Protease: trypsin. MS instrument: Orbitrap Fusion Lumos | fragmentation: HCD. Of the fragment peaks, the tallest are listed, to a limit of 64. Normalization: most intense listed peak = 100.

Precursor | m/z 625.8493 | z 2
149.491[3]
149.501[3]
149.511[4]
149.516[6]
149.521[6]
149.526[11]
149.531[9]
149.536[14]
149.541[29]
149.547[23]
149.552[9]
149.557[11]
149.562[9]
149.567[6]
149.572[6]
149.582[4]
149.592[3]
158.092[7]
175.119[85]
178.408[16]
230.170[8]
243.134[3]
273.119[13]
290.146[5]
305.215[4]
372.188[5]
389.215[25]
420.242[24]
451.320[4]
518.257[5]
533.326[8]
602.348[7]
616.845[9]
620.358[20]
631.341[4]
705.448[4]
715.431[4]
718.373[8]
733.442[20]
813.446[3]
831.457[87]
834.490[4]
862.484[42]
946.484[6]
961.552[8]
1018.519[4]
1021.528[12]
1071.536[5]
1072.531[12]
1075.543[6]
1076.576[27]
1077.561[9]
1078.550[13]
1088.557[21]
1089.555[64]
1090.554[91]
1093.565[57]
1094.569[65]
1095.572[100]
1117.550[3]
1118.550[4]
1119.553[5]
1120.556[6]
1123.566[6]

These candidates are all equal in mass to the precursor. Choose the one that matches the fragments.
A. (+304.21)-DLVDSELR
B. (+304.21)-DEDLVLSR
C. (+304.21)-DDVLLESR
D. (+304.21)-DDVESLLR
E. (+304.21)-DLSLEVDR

E
The b and y ion matches total 6 for A, 4 for B, 4 for C, 4 for D and 14 for E.

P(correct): 99%
Peak identities: 158.092 y1-NH3+ | 175.119 y1+ | 273.119 y2-NH3+ | 290.146 y2+ | 305.215 intact tag | 372.188 y3-NH3+ | 389.215 y3+ | 420.242 b1+ | 518.257 y4+ | 533.326 b2+ | 602.348 b3-H2O+ | 616.845 p-H2O++ | 620.358 b3+ | 631.341 y5+ | 705.448 a4+ | 715.431 b4-H2O+ | 718.373 y6+ | 733.442 b4+ | 813.446 y7-H2O+ | 831.457 y7+ | 834.490 a5+ | 862.484 b5+ | 961.552 b6+ | 1076.576 b7+